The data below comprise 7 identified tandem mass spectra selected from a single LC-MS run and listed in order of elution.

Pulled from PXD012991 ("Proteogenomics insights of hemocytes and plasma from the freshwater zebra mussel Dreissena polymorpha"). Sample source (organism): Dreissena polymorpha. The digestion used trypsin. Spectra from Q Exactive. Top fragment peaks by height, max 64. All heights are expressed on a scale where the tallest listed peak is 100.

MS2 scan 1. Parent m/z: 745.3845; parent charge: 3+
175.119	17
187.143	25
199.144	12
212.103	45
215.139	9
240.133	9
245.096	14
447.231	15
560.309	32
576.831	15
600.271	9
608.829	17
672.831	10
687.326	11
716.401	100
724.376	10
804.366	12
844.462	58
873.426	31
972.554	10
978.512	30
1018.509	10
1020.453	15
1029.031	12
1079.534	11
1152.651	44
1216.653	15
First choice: ITGGNDKQGFPM(ox)KQGVLTNGR
Probability correct: 90%
Modified residues: oxidation on M12; Bond coverage: 8 of 20; Measured neutral mass: 2233.132 Da
Annotated peaks:
175.119	17	y1
187.143	25	a2
199.144	12	?
212.103	45	?
215.139	9	b2
240.133	9	?
245.096	14	int. PM(ox)
447.231	15	y4
560.309	32	y5
576.831	15	y11-CH4SO++
600.271	9	?
608.829	17	y11++
672.831	10	?
687.326	11	b13-NH3++
716.401	100	y7
724.376	10	?
804.366	12	?
844.462	58	y8
873.426	31	?
972.554	10	y9
978.512	30	?
1018.509	10	b10
1020.453	15	?
1029.031	12	?
1079.534	11	?
1152.651	44	y11-CH4SO
1216.653	15	y11

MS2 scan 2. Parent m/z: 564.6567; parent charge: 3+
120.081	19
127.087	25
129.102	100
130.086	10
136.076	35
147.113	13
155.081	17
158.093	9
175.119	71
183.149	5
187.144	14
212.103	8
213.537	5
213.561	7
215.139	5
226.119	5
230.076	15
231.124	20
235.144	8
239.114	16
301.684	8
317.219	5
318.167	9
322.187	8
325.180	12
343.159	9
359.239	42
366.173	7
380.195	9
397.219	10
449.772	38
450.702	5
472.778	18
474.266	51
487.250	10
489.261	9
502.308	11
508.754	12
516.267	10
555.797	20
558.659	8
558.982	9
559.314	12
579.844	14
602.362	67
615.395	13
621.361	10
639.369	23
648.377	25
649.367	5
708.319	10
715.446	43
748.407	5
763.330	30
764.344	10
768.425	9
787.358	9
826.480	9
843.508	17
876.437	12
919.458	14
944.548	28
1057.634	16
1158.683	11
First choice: GPNKHTLTQIKDALR
Probability correct: 99%
Modified residues: none; Bond coverage: 11 of 14; Measured neutral mass: 1690.948 Da
Annotated peaks:
120.081	19	?
127.087	25	a2
129.102	100	?
130.086	10	?
136.076	35	?
147.113	13	?
155.081	17	b2
158.093	9	y1-NH3
175.119	71	y1
183.149	5	?
187.144	14	int. TL-CO
212.103	8	int. PN
213.537	5	?
213.561	7	?
215.139	5	int. TL
226.119	5	?
230.076	15	?
231.124	20	?
235.144	8	?
239.114	16	int. HT
301.684	8	y5++
317.219	5	?
318.167	9	b6++
322.187	8	?
325.180	12	?
343.159	9	?
359.239	42	y3
366.173	7	?
380.195	9	b4-NH3
397.219	10	b4
449.772	38	?
450.702	5	?
472.778	18	y8++
474.266	51	y4
487.250	10	?
489.261	9	b9++
502.308	11	?
508.754	12	?
516.267	10	b5-H2O
555.797	20	?
558.659	8	?
558.982	9	parent-NH3+++
559.314	12	parent-NH3+++ isotope
579.844	14	y10++
602.362	67	y5
615.395	13	?
621.361	10	?
639.369	23	y11-H2O++
648.377	25	y11++
649.367	5	?
708.319	10	?
715.446	43	y6
748.407	5	b7
763.330	30	?
764.344	10	?
768.425	9	?
787.358	9	?
826.480	9	y7-NH3
843.508	17	y7
876.437	12	?
919.458	14	?
944.548	28	y8
1057.634	16	y9
1158.683	11	y10

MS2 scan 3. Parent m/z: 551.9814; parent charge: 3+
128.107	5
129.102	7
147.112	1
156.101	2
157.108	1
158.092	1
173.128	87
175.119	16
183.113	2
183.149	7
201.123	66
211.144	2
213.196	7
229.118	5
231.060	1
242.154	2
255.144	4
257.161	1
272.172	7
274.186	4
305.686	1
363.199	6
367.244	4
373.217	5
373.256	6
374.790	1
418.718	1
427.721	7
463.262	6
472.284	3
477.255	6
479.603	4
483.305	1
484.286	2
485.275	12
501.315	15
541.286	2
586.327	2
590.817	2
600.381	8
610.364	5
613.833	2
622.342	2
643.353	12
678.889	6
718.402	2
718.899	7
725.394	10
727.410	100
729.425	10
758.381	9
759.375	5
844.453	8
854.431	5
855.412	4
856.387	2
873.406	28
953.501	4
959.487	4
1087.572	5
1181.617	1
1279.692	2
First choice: SIPIRKDDEVQVVR
Probability correct: 99%
Modified residues: none; Bond coverage: 12 of 13; Measured neutral mass: 1652.922 Da
Annotated peaks:
128.107	5	?
129.102	7	?
147.112	1	?
156.101	2	?
157.108	1	y1-H2O
158.092	1	y1-NH3
173.128	87	a2
175.119	16	y1
183.113	2	b2-H2O
183.149	7	int. IP-CO
201.123	66	b2
211.144	2	int. IP
213.196	7	?
229.118	5	?
231.060	1	int. DD
242.154	2	?
255.144	4	?
257.161	1	y2-NH3
272.172	7	?
274.186	4	y2
305.686	1	?
363.199	6	?
367.244	4	int. PIR
373.217	5	?
373.256	6	y3
374.790	1	?
418.718	1	?
427.721	7	?
463.262	6	b8++
472.284	3	?
477.255	6	?
479.603	4	?
483.305	1	y4-H2O
484.286	2	y4-NH3
485.275	12	y12+++
501.315	15	y4
541.286	2	?
586.327	2	?
590.817	2	?
600.381	8	y5
610.364	5	int. PIRKD
613.833	2	y10-NH3++
622.342	2	y10++
643.353	12	?
678.889	6	y11++
718.402	2	y12-H2O++
718.899	7	y12-NH3++
725.394	10	int. PIRKDD
727.410	100	y12++
729.425	10	y6
758.381	9	?
759.375	5	?
844.453	8	y7
854.431	5	?
855.412	4	?
856.387	2	?
873.406	28	?
953.501	4	?
959.487	4	y8
1087.572	5	y9
1181.617	1	?
1279.692	2	?
Probably mixed in: DIDDGNVTPR/2 at m/z 551.26, with b2 229.118, y2 272.172, y3 373.217, y4 472.284, y5 586.327, y6 643.353, y7 758.381, y8 873.406

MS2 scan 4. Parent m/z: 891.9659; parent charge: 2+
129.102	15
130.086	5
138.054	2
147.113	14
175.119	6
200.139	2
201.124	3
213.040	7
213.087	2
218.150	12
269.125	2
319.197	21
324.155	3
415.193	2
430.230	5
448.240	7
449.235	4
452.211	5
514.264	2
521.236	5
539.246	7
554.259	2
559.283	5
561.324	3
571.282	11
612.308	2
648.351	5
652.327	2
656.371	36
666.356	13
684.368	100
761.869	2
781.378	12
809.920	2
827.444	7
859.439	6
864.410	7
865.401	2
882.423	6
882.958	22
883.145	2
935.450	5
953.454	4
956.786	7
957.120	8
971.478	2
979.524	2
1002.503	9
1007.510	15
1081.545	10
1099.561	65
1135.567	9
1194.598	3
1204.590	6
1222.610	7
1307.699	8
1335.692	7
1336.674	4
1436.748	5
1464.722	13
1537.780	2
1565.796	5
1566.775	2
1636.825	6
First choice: EREVGIPPEQSLETAK
Probability correct: 99%
Modified residues: none; Bond coverage: 13 of 15; Measured neutral mass: 1781.917 Da
Annotated peaks:
129.102	15	y1-H2O
130.086	5	y1-NH3
138.054	2	?
147.113	14	y1
175.119	6	?
200.139	2	y2-H2O
201.124	3	y2-NH3
213.040	7	?
213.087	2	?
218.150	12	y2
269.125	2	b2-NH3
319.197	21	y3
324.155	3	int. PPE
415.193	2	b3
430.230	5	y4-H2O
448.240	7	y4
449.235	4	?
452.211	5	int. PPEQ
514.264	2	b4
521.236	5	?
539.246	7	int. PPEQS
554.259	2	b5-NH3
559.283	5	b10-H2O++
561.324	3	y5
571.282	11	b5
612.308	2	?
648.351	5	y6
652.327	2	int. PPEQSL
656.371	36	a6
666.356	13	b6-H2O
684.368	100	b6
761.869	2	?
781.378	12	?
809.920	2	?
827.444	7	y15++
859.439	6	?
864.410	7	?
865.401	2	?
882.423	6	?
882.958	22	parent-H2O++
883.145	2	?
935.450	5	?
953.454	4	?
956.786	7	?
957.120	8	?
971.478	2	?
979.524	2	a9
1002.503	9	y9
1007.510	15	b9
1081.545	10	y10-H2O
1099.561	65	y10
1135.567	9	b10
1194.598	3	?
1204.590	6	b11-H2O
1222.610	7	b11
1307.699	8	a12
1335.692	7	b12
1336.674	4	?
1436.748	5	?
1464.722	13	b13
1537.780	2	a14
1565.796	5	b14
1566.775	2	?
1636.825	6	b15

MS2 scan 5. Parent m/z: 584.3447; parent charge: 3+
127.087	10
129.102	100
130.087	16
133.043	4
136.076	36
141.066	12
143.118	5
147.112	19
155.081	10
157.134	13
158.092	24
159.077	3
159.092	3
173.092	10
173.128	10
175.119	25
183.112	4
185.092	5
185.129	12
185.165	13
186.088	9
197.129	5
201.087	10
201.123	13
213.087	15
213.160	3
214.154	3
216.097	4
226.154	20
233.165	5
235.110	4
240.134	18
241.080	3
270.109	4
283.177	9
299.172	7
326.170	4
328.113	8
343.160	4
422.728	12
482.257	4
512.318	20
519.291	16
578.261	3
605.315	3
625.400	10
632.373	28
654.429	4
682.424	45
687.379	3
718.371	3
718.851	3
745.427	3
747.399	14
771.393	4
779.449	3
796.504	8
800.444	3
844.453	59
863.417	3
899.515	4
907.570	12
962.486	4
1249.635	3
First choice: RLLELGPKPDIATTAR
Probability correct: 99%
Modified residues: none; Bond coverage: 8 of 15; Measured neutral mass: 1750.012 Da
Annotated peaks:
127.087	10	b2-NH3++
129.102	100	?
130.087	16	?
133.043	4	?
136.076	36	?
141.066	12	?
143.118	5	?
147.112	19	?
155.081	10	?
157.134	13	?
158.092	24	y1-NH3
159.077	3	?
159.092	3	?
173.092	10	?
173.128	10	?
175.119	25	y1
183.112	4	?
185.092	5	?
185.129	12	?
185.165	13	?
186.088	9	?
197.129	5	?
201.087	10	?
201.123	13	?
213.087	15	?
213.160	3	?
214.154	3	?
216.097	4	?
226.154	20	?
233.165	5	?
235.110	4	?
240.134	18	?
241.080	3	?
270.109	4	?
283.177	9	int. GPK
299.172	7	?
326.170	4	int. PDI
328.113	8	?
343.160	4	?
422.728	12	y8++
482.257	4	?
512.318	20	b4
519.291	16	y5
578.261	3	?
605.315	3	?
625.400	10	b5
632.373	28	y6
654.429	4	a6
682.424	45	b6
687.379	3	?
718.371	3	?
718.851	3	?
745.427	3	?
747.399	14	y7
771.393	4	?
779.449	3	?
796.504	8	?
800.444	3	?
844.453	59	y8
863.417	3	?
899.515	4	?
907.570	12	b8
962.486	4	?
1249.635	3	?

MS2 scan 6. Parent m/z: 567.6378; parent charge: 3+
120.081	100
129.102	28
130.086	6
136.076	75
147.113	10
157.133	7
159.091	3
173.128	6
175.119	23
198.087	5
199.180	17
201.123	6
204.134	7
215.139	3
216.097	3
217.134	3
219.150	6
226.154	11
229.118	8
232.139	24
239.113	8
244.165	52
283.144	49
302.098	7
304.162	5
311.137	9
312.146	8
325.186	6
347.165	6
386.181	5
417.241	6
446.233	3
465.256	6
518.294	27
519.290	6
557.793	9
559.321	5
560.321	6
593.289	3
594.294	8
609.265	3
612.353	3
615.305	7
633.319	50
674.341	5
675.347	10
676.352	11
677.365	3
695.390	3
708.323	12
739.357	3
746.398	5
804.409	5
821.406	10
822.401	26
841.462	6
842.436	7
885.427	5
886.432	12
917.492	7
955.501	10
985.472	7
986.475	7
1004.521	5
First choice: LLTHFTQNIDTLER
Probability correct: 99%
Modified residues: none; Bond coverage: 8 of 13; Measured neutral mass: 1699.892 Da
Annotated peaks:
120.081	100	imm F
129.102	28	?
130.086	6	?
136.076	75	?
147.113	10	?
157.133	7	?
159.091	3	?
173.128	6	?
175.119	23	y1
198.087	5	?
199.180	17	a2
201.123	6	?
204.134	7	?
215.139	3	?
216.097	3	?
217.134	3	?
219.150	6	?
226.154	11	?
229.118	8	?
232.139	24	?
239.113	8	?
244.165	52	?
283.144	49	?
302.098	7	?
304.162	5	y2
311.137	9	?
312.146	8	?
325.186	6	?
347.165	6	?
386.181	5	int. THF
417.241	6	y3
446.233	3	?
465.256	6	?
518.294	27	y4
519.290	6	?
557.793	9	?
559.321	5	?
560.321	6	?
593.289	3	?
594.294	8	?
609.265	3	?
612.353	3	b5
615.305	7	y5-H2O
633.319	50	y5
674.341	5	?
675.347	10	?
676.352	11	?
677.365	3	?
695.390	3	b6-H2O
708.323	12	?
739.357	3	?
746.398	5	y6
804.409	5	?
821.406	10	?
822.401	26	?
841.462	6	b7
842.436	7	y7-H2O
885.427	5	?
886.432	12	?
917.492	7	?
955.501	10	b8
985.472	7	?
986.475	7	?
1004.521	5	?

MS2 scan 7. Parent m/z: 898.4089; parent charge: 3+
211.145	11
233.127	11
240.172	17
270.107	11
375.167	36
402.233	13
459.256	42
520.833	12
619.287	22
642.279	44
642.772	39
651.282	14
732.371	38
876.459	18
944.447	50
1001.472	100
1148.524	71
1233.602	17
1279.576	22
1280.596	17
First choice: QKEMHGESPYNIMFGPDIC(cam)GPGTK
Probability correct: 90%
Modified residues: carbamidomethylation on C19; Bond coverage: 8 of 23; Measured neutral mass: 2692.205 Da
Annotated peaks:
211.145	11	?
233.127	11	?
240.172	17	?
270.107	11	int. GPD
375.167	36	int. PYN
402.233	13	y4
459.256	42	y5
520.833	12	?
619.287	22	y6
642.279	44	b11-H2O++
642.772	39	b11-NH3++
651.282	14	b11++
732.371	38	y7
876.459	18	?
944.447	50	y9
1001.472	100	y10
1148.524	71	?
1233.602	17	?
1279.576	22	y12
1280.596	17	?